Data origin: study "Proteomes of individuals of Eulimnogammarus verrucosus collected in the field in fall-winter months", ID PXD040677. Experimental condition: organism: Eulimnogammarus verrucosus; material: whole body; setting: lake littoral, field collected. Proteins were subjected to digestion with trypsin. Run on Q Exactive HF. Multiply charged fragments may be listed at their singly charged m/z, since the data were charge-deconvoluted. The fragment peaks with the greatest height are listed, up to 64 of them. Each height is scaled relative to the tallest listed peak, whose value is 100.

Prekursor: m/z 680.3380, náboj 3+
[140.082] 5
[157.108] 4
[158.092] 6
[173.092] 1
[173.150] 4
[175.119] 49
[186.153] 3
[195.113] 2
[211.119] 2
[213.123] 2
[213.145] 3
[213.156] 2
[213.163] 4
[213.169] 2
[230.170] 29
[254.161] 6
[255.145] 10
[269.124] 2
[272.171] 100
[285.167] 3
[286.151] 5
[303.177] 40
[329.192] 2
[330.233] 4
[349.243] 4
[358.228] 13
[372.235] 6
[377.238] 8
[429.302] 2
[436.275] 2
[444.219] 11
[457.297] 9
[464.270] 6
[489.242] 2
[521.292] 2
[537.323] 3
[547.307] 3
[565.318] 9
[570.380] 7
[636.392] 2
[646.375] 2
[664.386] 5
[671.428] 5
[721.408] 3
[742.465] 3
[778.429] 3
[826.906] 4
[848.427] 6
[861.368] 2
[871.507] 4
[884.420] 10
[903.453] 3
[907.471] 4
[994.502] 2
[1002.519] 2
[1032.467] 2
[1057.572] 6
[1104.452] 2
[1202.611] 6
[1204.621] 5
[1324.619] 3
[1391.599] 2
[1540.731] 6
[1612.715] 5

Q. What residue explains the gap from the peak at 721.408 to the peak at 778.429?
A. Measured gap 57.021 versus residue mass 57.021: a match to glycine (G).

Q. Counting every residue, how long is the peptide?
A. Residues: 18.

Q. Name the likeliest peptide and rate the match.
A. [TMT6plex]-FSTVGGESGSADTARDPR
Match confidence: confident, 99%
Lower-ranked matches: none

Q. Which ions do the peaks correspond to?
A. y1 at 175.119, y2 at 272.171, b1 at 377.238, b2 at 464.270, b3 at 565.318, b4 at 664.386, b5 at 721.408, b6 at 778.429, b7 at 907.471, b8 at 994.502, b12 at 1324.619, b15(2+) at 826.906, b16(2+) at 884.420, y1-H2O at 157.108, y1-NH3 at 158.092, y2-H2O at 254.161, y2-NH3 at 255.145, b3-H2O at 547.307, b4-H2O at 646.375, a1 at 349.243, a2 at 436.275, a3 at 537.323, a4 at 636.392, internal TA at 173.092, internal TAR at 329.192, internal DTAR at 444.219, tag ion at 230.170

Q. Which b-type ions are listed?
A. b1, b2, b3, b4, b5, b6, b7, b8, b12, b15 and b16.